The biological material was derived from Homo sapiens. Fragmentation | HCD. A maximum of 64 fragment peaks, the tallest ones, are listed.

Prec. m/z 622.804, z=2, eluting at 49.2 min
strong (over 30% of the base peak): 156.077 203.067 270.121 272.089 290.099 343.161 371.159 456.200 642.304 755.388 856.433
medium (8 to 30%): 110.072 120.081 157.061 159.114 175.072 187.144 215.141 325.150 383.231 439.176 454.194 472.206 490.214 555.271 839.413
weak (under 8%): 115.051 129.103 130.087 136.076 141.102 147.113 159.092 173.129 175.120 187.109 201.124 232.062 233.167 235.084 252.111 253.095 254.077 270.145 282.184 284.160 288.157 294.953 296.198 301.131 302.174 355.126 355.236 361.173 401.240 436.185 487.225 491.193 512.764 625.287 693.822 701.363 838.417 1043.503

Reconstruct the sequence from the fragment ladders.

The precursor is at m/z 622.804, its charge is 2+, and its neutral mass is 1243.593 Da.

y series, reading in from the C-terminus, initial value water plus a proton (19.018):
y1 156.077: +137.059 = H
y2 270.121: +114.044 = N
y3 456.200: +186.079 = W
y4 555.271: +99.071 = V
y5 642.304: +87.033 = S
y6 755.388: +113.084 = L/I
y7 856.433: +101.045 = T
Delta (MH+ - last y): 388.17 = unidentified residues

b ladder as read from the N-terminus, with a proton (1.007) as the base:
b2 203.067: +202.060 = maybe A + M, or D + S; order not shown
b3 290.099: +87.032 = S
b5 490.214: +200.115 = maybe L/I + S, or T + V; order not shown

From b 290.099, y 856.433 and the neutral mass: 99.08 = V

Sequence with mass gaps: [202.060 Da]SVTLSVWNH. Leu and Ile weigh the same, so both are written L.

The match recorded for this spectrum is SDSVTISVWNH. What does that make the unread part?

202.060 Da is SD, whose residues add up to 202.059.
The peptide's calculated mass is 1243.583 Da.

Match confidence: confident
Matched peaks: 110.072 (H immonium); 156.077 (y1); 159.092 (W immonium); 159.114 (internal-SV-CO); 173.129 (internal-VT-CO); 175.072 (a2); 187.109 (internal-SV); 187.144 (internal-TI-CO); 201.124 (internal-VT); 203.067 (b2); 215.141 (internal-TI); 252.111 (y2-H2O); 253.095 (y2-NH3); 270.121 (y2); 270.145 (internal-SVT-H2O); 272.089 (b3-H2O); 284.160 (internal-TIS-H2O); 288.157 (internal-SVT); 290.099 (b3); 301.131 (internal-WN); 302.174 (internal-TIS); 371.159 (b4-H2O); 401.240 (internal-SVTI); 439.176 (y3-NH3); 456.200 (y3); 472.206 (b5-H2O); 490.214 (b5); 512.764 (y9-H2O^2+); 555.271 (y4); 642.304 (y5); 755.388 (y6); 838.417 (y7-H2O); 839.413 (y7-NH3); 856.433 (y7)